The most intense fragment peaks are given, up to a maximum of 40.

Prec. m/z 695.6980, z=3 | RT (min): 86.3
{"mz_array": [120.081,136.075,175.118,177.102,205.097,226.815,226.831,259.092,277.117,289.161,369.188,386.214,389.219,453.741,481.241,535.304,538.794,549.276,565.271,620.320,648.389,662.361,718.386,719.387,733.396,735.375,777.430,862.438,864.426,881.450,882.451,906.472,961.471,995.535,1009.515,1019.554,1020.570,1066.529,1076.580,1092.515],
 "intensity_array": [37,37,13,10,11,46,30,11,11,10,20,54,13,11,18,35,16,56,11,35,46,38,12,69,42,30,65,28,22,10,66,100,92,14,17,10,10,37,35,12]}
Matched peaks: 120.081 F immonium | 136.075 Y immonium | 175.118 y1+ | 177.102 GF-CO internal | 205.097 GF internal | 259.092 EE internal | 277.117 FE internal | 289.161 y2+ | 369.188 y3-NH3+ | 386.214 y3+ | 535.304 b2+ | 549.276 y4+ | 648.389 b3+ | 662.361 y5+ | 733.396 y6+ | 777.430 b4+ | 862.438 y7+ | 906.472 b5+ | 1009.515 y8+ | 1019.554 b6+ | 1066.529 y9+ | 1076.580 b7+
Shortlist: {"(+304.21)-TELEELGFEALYPNR": "very strong, 99%"}
PTMs: a TMTpro tag on the N-terminus | Elemental formula: C88[13C]7H146N20[15N]2O30 | Mass error: -1.4 ppm | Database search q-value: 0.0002 | Residues whose order the peaks leave open: T1-E2
Probable co-eluting peptide: (+304.21)-ADEVYLMPEGLFENR (3+, m/z 696.35): 565.271 y4+ | 620.320 b3+ | 719.387 b4+ | 735.375 y6+ | 882.451 b5+ | 961.471 y8+ | 995.535 b6+ | 1092.515 y9+

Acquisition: The protein sample was treated with trypsin for digestion. These spectra were measured on Orbitrap Fusion Lumos.